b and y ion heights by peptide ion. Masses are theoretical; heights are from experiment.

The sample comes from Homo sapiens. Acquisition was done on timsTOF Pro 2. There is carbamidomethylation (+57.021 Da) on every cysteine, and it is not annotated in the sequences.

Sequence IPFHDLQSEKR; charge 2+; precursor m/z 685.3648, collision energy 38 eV
303.2139 [45] [y2]
495.2714 [100] [b4]
519.2885 [52] [y4]
610.2984 [27] [b5]
647.3471 [39] [y5]
723.3824 [52] [b6]
760.4312 [58] [y6]
851.4410 [34] [b7]
875.4581 [53] [y7]
1012.5170 [11] [y8]
1067.5156 [21] [b9]
1159.5854 [20] [y9]
1256.6382 [33] [y10]

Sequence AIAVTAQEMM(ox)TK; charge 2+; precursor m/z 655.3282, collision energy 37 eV
256.1656 [100] [b3]
655.2789 [38] [y5]
655.3774 [50] [b7]
783.3375 [41] [y6]
784.4199 [35] [b8]
854.3746 [51] [y7]
955.4223 [56] [y8]
1054.4907 [21] [y9]
1125.5278 [82] [y10]
1238.6119 [20] [y11]

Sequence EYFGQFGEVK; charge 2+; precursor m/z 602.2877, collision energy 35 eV
293.1132 [45] [b2]
375.2238 [41] [y3]
432.2453 [15] [y4]
579.3137 [82] [y5]
707.3723 [60] [y6]
764.3937 [63] [y7]
911.4622 [100] [y8]
958.3941 [39] [b8]
1074.5255 [25] [y9]

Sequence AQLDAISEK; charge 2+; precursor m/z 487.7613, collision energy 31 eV
200.1030 [25] [b2]
276.1554 [34] [y2]
363.1874 [53] [y3]
476.2715 [39] [y4]
499.2511 [4] [b5]
547.3086 [33] [y5]
612.3351 [36] [b6]
662.3356 [59] [y6]
775.4196 [100] [y7]
903.4782 [36] [y8]

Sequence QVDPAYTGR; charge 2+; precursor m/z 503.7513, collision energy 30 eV
333.1881 [59] [y3]
496.2514 [63] [y4]
567.2885 [37] [y5]
664.3413 [100] [y6]
775.3621 [28] [b7]
779.3682 [54] [y7]
878.4366 [24] [y8]

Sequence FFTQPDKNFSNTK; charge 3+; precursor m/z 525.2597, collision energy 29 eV
295.1441 [32] [b2]
449.2354 [55] [y4]
477.2380 [81] [y8 2+]
525.7643 [51] [y9 2+]
589.7936 [38] [y10 2+]
596.3038 [36] [y5]
640.3175 [68] [y11 2+]
710.3468 [51] [y6]
713.8517 [62] [y12 2+]
714.3331 [49] [b12 2+]
838.4418 [6] [y7]
864.4250 [32] [b7]
953.4687 [23] [y8]
1050.5215 [100] [y9]

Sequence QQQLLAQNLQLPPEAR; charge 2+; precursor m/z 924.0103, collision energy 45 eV
385.1830 [26] [b3]
472.2514 [11] [y4]
498.2671 [29] [b4]
569.3042 [100] [y5]
611.3511 [12] [b5]
682.3882 [25] [y6]
810.4468 [25] [y7]
923.5309 [30] [y8]
924.4897 [43] [b8]
1037.5739 [11] [y9]
1165.6324 [26] [y10]
1236.6696 [35] [y11]
1278.7164 [26] [b11]
1672.9017 [25] [b15]

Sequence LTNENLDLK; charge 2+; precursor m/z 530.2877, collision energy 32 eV
215.1390 [68] [b2]
260.1969 [45] [y2]
329.1819 [81] [b3]
375.2238 [75] [y3]
488.3079 [75] [y4]
572.2675 [97] [b5]
602.3508 [100] [y5]
685.3515 [44] [b6]
731.3934 [73] [y6]
800.3785 [70] [b7]
845.4363 [85] [y7]
913.4625 [89] [b8]
946.4840 [76] [y8]